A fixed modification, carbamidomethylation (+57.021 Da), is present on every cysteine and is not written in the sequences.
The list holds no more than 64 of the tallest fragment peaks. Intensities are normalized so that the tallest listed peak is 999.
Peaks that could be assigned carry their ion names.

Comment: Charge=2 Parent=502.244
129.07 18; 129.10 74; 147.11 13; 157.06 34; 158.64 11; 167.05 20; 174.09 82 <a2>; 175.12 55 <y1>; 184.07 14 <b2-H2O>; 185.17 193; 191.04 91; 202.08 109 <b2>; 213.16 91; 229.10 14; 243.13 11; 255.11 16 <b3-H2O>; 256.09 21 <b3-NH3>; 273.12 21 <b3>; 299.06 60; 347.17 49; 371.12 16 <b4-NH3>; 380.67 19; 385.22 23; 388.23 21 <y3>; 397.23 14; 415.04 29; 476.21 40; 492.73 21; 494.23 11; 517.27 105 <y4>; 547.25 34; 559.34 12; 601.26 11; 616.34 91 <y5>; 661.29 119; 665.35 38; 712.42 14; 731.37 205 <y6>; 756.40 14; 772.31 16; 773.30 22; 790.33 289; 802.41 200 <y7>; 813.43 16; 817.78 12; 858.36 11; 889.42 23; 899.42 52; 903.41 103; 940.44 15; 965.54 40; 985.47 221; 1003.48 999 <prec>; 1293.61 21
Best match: NSADVENVR (firm, 99%)
Molecular formula: C39H66N14O17 | Calculated mass: 1002.4730 Da | Matched intensity: 50% | Bond coverage: 6 of 8 | Precursor neutral mass: 1002.473 Da | Stretches of unproven order: N1-S2, N7-V8

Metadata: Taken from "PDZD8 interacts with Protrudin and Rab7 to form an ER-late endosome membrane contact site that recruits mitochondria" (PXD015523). Species sampled: Homo sapiens. Experimental condition: strain: HCT116; material: cells; treatment: DSP crosslinking; extract: immunoprecipitation, on-bead tryptic digest. Proteins were digested with trypsin. Which instrument? Q Exactive Plus. The software merged each recognised isotope cluster into one peak at charge 1.